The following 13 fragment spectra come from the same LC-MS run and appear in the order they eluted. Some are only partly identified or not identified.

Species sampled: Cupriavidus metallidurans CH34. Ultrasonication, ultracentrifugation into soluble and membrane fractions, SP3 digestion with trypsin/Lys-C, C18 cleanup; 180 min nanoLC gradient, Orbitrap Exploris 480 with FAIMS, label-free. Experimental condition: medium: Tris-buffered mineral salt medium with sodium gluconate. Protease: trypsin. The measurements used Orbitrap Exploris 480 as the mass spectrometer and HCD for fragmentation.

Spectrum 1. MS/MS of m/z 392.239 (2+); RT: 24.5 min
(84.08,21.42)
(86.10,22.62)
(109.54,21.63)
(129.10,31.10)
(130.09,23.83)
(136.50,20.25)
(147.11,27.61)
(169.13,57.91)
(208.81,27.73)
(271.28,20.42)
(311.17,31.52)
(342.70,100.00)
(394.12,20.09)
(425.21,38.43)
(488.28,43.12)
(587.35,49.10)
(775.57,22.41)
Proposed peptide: VPVNNIK [highly likely]
Modifications: none
Chemical formula: C35H62N10O10
Explained intensity: 77%
Protein's organism: Cupriavidus metallidurans
Stretches of unproven order: N4-I6
Peak assignments: 342.70 = y6^2, 169.13 = a2, 587.35 = y5, 488.28 = y4, 425.21 = internal PVNN, 311.17 = internal PVN, 129.10 = y1-H2O, 147.11 = y1, 130.09 = y1-NH3, 86.10 = imm L/I, 84.08 = imm K-NH3

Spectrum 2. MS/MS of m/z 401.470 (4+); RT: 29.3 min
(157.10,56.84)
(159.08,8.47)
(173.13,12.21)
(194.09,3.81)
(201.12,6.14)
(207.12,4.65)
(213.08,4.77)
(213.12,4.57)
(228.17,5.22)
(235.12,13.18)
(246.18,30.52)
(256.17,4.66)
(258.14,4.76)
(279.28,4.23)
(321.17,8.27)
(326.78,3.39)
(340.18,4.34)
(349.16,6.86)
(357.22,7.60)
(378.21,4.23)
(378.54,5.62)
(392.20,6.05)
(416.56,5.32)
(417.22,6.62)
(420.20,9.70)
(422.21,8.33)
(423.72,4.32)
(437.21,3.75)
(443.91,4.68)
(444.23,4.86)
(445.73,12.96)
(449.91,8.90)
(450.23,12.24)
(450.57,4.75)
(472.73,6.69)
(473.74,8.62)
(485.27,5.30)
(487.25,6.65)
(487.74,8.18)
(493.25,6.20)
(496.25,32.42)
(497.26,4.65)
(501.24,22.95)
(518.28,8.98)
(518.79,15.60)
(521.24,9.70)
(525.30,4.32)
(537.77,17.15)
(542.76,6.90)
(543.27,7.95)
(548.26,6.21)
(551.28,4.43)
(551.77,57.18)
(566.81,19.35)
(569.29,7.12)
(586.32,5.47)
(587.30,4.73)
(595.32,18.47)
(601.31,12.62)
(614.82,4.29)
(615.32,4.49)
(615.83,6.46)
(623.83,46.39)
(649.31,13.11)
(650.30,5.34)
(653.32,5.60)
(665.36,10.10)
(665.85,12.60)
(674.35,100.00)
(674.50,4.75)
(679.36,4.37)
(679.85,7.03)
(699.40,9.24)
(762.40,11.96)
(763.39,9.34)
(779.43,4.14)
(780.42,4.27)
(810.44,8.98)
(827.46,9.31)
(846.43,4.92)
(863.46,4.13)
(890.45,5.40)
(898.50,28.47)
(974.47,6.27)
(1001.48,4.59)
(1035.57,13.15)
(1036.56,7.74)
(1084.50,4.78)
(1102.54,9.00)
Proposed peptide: not identified

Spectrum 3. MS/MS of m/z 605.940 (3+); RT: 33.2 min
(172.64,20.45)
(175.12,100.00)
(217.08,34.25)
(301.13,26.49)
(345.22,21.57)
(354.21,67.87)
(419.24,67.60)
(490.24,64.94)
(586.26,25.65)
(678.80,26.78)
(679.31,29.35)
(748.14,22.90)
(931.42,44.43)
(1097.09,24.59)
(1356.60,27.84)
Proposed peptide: AATDTPAQETNC(cam)HPFR [highly likely]
Modifications: carbamidomethylation on C12
Chemical formula: C75H114N24O27S
Explained intensity: 59%
Protein's organism: Cupriavidus metallidurans
Stretches of unproven order: A1-T5, P6-E9, T10-H13, P14-F15
Peak assignments: 175.12 = y1, 419.24 = y3, 931.42 = y7, 217.08 = internal TD, 679.31 = y11^2 13C, 1356.60 = y11, 678.80 = y11^2, 586.26 = y9-NH3^2

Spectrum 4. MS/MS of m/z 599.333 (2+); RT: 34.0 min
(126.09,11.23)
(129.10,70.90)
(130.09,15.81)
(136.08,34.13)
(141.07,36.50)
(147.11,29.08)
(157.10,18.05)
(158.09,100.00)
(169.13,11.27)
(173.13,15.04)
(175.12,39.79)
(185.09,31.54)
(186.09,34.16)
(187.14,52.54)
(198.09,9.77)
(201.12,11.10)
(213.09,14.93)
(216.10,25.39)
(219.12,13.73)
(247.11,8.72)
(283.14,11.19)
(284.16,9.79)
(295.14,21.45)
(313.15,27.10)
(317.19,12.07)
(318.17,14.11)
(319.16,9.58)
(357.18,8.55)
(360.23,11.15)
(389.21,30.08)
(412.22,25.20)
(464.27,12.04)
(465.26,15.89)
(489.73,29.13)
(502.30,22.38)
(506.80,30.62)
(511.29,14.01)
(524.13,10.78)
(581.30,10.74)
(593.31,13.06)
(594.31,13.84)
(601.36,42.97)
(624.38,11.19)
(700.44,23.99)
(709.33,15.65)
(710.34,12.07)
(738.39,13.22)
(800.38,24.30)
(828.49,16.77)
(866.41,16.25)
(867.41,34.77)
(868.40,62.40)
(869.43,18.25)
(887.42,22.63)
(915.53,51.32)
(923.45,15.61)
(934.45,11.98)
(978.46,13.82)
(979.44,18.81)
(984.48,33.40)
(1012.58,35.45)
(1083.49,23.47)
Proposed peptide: ANPNVKGDAAIK [less likely]
Peak assignments: 158.09 = a2, 129.10 = y1-H2O, 915.53 = y9, 1012.58 = y10, 186.09 = b2, 506.80 = y10^2, 147.11 = y1, 130.09 = y1-NH3, 283.14 = b3

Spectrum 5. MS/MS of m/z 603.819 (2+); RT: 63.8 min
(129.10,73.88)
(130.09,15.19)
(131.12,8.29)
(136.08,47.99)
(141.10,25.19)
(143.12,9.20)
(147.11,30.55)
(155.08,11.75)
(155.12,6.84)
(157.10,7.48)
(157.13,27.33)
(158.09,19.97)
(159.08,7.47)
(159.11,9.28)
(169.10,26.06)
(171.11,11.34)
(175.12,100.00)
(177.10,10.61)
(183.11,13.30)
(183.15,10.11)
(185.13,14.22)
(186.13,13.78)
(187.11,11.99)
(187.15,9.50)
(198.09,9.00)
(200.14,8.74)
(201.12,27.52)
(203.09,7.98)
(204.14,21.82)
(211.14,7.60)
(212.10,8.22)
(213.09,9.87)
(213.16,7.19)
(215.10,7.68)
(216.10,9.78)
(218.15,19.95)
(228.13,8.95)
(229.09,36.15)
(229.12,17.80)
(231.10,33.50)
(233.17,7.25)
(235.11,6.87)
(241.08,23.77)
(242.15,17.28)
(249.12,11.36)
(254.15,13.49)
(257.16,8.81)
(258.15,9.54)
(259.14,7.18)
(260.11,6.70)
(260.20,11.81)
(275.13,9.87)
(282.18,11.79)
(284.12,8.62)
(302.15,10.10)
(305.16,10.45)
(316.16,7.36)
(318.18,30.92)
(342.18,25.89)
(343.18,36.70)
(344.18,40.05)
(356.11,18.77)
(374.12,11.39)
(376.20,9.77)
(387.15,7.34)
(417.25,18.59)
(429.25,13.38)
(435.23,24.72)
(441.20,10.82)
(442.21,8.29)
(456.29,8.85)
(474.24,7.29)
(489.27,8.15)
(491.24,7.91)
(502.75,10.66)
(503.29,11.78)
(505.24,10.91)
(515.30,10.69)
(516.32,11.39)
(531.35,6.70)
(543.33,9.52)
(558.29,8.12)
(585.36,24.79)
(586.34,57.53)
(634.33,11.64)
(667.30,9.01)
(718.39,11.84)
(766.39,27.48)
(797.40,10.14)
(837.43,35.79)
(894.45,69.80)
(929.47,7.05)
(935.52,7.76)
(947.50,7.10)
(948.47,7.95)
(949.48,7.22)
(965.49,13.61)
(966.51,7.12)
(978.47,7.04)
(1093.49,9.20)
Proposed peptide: AGIQATMVPYR [more likely than not]
Peak assignments: 175.12 = y1, 136.08 = imm Y, 837.43 = y7, 766.39 = y6, 435.23 = y3, 158.09 = y1-NH3, 242.15 = b3, 965.49 = y8, 948.47 = y8-NH3, 474.24 = y8-H2O^2

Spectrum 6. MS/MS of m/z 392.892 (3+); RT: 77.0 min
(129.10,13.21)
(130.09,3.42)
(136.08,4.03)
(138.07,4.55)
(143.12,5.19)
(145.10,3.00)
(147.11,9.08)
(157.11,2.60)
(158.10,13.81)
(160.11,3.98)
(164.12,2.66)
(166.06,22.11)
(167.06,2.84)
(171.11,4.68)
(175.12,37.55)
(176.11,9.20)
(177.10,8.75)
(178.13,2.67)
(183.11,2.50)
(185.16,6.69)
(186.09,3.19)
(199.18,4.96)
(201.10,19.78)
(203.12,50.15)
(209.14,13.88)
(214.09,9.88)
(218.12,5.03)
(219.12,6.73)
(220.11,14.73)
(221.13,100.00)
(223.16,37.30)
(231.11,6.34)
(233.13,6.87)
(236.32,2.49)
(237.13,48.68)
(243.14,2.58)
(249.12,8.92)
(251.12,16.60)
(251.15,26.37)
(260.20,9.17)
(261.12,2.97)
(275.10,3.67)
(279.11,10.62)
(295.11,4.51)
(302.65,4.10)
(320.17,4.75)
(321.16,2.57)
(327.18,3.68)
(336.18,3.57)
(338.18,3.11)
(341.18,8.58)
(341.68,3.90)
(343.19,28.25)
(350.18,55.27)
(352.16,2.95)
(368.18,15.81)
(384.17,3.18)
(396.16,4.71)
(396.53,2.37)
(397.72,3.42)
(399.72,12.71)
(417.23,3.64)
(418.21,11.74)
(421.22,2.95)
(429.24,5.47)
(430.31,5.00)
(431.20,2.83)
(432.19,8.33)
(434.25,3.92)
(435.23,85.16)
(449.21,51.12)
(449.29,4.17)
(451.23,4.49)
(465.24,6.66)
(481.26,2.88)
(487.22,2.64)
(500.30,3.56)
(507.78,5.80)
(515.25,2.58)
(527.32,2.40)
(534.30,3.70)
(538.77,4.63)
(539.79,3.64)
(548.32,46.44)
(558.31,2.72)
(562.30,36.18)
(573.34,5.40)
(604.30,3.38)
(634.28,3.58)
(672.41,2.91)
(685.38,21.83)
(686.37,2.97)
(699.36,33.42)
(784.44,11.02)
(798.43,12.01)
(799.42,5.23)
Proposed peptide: no confident match
Some peaks fit a peptide that may have been co-isolated: TFM(ox)VHIPYR (3+, m/z 393.87): 175.12 = y1, 249.12 = b2, 338.18 = y2, 396.16 = b3, 435.23 = y3, 548.32 = y4, 685.38 = y5, 784.44 = y6

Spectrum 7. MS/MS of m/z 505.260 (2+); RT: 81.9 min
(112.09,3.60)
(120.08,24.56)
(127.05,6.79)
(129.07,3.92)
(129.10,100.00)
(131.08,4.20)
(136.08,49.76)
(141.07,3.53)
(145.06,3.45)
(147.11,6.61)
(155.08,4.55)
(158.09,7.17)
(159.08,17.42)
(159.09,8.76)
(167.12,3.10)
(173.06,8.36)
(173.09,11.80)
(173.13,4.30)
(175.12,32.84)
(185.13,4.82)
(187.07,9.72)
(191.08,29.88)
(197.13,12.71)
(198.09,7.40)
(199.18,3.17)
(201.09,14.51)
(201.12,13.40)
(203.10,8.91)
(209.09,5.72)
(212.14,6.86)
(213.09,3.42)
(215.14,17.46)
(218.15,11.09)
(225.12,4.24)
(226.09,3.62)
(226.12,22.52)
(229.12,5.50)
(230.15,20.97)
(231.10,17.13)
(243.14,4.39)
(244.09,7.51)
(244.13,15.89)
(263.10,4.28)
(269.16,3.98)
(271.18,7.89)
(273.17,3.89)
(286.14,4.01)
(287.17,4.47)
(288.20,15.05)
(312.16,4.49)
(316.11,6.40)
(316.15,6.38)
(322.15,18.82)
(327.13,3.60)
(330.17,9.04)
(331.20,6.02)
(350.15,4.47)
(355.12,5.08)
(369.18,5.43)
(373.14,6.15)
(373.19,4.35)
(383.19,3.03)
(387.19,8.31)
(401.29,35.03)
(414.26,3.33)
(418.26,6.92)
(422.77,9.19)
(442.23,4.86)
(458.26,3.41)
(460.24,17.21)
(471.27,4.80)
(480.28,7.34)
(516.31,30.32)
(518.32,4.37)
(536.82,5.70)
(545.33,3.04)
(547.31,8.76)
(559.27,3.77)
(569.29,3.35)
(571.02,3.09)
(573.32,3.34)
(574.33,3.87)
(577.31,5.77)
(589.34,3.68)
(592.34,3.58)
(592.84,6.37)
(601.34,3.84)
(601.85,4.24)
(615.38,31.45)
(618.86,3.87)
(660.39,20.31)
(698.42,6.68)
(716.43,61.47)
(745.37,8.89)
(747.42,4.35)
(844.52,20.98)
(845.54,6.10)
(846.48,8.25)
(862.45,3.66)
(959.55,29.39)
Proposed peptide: FDGLAMSLR [more likely than not]
Peak assignments: 175.12 = y1, 120.08 = imm F, 288.20 = y2, 271.18 = y2-NH3, 158.09 = y1-NH3, 577.31 = y5, 747.42 = y7, 263.10 = b2, 862.45 = y8, 112.09 = imm R-NH3

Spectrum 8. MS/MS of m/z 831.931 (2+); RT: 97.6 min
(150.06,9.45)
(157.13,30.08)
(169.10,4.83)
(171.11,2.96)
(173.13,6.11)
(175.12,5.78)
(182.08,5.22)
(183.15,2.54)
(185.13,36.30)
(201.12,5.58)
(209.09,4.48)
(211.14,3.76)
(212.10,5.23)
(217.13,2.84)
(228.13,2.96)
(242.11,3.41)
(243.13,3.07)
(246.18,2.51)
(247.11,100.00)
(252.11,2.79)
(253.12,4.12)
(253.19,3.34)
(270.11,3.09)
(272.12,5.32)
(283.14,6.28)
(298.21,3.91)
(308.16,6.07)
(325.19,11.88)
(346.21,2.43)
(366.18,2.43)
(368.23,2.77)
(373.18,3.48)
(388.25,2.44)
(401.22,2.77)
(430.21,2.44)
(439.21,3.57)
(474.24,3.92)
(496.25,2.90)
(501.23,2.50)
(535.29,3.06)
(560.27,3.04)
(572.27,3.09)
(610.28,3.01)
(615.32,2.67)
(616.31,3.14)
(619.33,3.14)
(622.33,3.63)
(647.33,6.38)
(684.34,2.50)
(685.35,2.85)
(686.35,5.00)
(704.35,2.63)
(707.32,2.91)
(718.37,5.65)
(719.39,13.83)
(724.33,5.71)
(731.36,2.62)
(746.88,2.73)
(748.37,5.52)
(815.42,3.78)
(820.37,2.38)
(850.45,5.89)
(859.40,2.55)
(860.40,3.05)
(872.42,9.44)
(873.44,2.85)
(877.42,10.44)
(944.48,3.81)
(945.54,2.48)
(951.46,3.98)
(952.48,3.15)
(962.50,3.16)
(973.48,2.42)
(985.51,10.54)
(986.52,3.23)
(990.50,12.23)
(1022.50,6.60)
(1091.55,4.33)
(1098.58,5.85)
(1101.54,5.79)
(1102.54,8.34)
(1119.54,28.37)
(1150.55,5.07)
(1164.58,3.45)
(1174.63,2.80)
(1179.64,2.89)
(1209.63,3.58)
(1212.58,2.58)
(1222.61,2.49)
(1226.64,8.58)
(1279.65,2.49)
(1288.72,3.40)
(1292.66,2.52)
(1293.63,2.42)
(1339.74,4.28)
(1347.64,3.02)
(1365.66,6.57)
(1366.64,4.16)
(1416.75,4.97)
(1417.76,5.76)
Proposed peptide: unknown

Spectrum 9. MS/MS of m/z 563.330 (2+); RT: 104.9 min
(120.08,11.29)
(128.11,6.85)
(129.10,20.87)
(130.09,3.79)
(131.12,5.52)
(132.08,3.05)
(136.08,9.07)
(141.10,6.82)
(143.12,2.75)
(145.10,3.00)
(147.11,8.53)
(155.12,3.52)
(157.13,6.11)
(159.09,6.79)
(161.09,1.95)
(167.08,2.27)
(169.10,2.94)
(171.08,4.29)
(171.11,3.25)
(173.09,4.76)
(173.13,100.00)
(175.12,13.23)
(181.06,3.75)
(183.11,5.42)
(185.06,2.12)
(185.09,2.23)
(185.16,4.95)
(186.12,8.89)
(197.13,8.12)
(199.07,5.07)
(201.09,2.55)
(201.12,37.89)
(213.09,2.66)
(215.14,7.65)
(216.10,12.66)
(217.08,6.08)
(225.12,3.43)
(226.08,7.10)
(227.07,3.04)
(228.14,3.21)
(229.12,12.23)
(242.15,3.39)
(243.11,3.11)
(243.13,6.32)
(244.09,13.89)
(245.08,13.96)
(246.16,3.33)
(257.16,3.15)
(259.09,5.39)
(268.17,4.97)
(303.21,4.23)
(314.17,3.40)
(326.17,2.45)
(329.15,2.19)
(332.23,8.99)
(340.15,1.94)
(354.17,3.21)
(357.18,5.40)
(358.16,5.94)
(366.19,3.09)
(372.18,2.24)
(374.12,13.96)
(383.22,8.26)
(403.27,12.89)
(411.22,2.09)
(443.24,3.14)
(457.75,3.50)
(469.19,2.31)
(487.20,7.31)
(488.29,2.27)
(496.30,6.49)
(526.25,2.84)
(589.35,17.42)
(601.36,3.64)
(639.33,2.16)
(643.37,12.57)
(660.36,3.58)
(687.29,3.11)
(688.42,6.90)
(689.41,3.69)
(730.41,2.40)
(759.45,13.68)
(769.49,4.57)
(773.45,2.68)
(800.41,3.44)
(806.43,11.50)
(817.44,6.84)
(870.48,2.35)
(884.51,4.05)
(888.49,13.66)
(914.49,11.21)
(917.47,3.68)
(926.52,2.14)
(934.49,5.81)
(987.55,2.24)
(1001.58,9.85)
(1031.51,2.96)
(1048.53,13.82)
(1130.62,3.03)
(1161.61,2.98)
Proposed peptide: unknown

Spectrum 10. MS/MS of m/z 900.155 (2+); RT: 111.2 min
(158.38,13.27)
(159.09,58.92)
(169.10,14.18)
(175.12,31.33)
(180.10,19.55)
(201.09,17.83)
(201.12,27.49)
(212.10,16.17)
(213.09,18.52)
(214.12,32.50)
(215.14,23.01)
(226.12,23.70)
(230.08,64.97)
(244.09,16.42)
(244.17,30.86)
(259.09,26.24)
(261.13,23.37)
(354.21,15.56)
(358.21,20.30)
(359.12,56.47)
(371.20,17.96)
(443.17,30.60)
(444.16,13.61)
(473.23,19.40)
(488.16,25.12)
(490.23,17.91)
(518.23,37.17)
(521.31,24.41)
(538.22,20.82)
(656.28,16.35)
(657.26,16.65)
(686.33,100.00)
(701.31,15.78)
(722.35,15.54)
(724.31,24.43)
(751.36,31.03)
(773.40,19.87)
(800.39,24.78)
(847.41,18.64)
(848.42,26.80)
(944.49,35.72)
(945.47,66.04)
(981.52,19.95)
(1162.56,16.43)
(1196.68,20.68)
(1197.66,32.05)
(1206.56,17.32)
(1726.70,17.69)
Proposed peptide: unknown

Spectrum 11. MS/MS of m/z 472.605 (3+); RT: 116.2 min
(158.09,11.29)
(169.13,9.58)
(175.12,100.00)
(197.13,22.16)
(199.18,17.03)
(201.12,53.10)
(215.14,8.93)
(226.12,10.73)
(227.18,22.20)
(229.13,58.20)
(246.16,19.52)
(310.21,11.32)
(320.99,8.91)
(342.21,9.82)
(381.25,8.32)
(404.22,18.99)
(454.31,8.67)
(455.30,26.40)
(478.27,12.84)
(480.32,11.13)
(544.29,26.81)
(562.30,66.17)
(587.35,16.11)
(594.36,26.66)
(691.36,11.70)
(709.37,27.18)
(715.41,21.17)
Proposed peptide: VPVLANLFGTTQR [almost certain]
Modifications: none
Chemical formula: C64H106N18O18
Explained intensity: 53%
Protein's organism: Cupriavidus metallidurans
Stretches of unproven order: V1-P2, V3-A5, G9-T10, T11-Q12
Peak assignments: 175.12 = y1, 562.30 = y5, 709.37 = y6, 544.29 = y5-H2O, 594.36 = b6, 197.13 = b2, 404.22 = y3, 691.36 = y6-H2O, 310.21 = internal PVL, 158.09 = y1-NH3, 480.32 = b5, 169.13 = a2

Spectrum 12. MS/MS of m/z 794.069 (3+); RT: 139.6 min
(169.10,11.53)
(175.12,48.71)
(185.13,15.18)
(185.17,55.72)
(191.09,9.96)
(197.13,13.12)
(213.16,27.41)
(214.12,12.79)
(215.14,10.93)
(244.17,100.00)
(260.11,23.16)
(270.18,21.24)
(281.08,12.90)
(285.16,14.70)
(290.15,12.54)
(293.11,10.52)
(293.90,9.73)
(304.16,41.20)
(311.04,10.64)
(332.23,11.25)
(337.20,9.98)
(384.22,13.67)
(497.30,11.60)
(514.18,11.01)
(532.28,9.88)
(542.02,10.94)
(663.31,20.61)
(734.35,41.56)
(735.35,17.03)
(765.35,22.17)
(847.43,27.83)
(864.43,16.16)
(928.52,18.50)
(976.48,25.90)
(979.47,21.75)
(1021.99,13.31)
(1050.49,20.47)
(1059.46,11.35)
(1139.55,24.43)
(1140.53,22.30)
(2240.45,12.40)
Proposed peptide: VIGLNVGSLTTGSMADVC(cam)VFDPK [highly likely]
Modifications: carbamidomethylation on C18
Chemical formula: C103H170N26O34S2
Explained intensity: 36%
Protein's organism: Cupriavidus metallidurans
Stretches of unproven order: V1-I2, L4-N5, V6-M14, C18-D21, P22-K23
Peak assignments: 244.17 = y2, 185.17 = a2, 213.16 = b2, 765.35 = y6, 979.47 = y8, 270.18 = b3, 1050.49 = y9, 864.43 = y7, 384.22 = internal GLNV, 497.30 = b5

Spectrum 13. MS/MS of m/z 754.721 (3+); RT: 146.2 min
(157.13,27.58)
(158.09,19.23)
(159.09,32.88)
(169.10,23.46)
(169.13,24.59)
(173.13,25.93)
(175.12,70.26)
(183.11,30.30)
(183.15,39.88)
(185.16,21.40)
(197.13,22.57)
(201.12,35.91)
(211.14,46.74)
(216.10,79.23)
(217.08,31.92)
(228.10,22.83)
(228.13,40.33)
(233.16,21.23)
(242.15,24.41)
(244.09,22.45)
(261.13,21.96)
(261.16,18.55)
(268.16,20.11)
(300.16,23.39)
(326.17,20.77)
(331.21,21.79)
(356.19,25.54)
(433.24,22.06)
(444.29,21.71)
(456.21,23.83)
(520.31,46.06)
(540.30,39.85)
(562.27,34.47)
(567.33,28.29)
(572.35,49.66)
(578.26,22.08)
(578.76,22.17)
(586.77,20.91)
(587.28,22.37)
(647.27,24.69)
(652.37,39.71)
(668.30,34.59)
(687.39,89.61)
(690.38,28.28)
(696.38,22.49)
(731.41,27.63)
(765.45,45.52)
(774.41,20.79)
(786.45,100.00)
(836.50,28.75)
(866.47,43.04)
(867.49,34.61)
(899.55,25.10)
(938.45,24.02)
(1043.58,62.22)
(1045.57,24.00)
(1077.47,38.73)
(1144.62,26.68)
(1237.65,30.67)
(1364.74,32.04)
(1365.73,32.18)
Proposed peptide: no peptide assigned